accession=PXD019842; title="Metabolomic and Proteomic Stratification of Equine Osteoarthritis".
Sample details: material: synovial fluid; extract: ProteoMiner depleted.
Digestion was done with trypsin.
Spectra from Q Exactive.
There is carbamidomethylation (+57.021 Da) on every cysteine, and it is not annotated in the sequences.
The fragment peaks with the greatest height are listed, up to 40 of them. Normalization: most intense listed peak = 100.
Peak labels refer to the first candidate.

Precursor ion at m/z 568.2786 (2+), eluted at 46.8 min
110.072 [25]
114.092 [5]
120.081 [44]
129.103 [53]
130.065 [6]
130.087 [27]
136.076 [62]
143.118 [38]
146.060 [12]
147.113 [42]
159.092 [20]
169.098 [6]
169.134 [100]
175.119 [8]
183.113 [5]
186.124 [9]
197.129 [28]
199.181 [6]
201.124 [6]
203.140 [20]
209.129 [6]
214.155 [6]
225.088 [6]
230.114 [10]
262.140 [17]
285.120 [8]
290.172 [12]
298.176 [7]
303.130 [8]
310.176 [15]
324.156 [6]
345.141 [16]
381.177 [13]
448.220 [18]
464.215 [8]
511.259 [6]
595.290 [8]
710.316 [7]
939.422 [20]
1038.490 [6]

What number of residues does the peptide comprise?
Peptide length = 9 residues.

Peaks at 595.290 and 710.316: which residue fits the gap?
It works out to 115.026, which fits aspartate (D) (residue mass 115.027).

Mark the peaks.
y1 at 147.11, y2 at 262.14, y3 at 448.22, y4 at 595.29, y5 at 710.32, y7 at 939.42, y8 at 1038.49, b2 at 197.13, b3 at 298.18, y1-H2O at 129.10, y1-NH3 at 130.09, a2 at 169.13, internal VT-H2O at 183.11, internal VT at 201.12, internal TQ at 230.11, internal TQD at 345.14, imm. F at 120.08, imm. W at 159.09

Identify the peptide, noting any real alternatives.
PVTQDFWDK 0.99

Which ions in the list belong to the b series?
b2 and b3.

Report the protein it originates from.
Apolipoprotein A-I (APOA1, A0A9L0RR06), residues 89 to 97.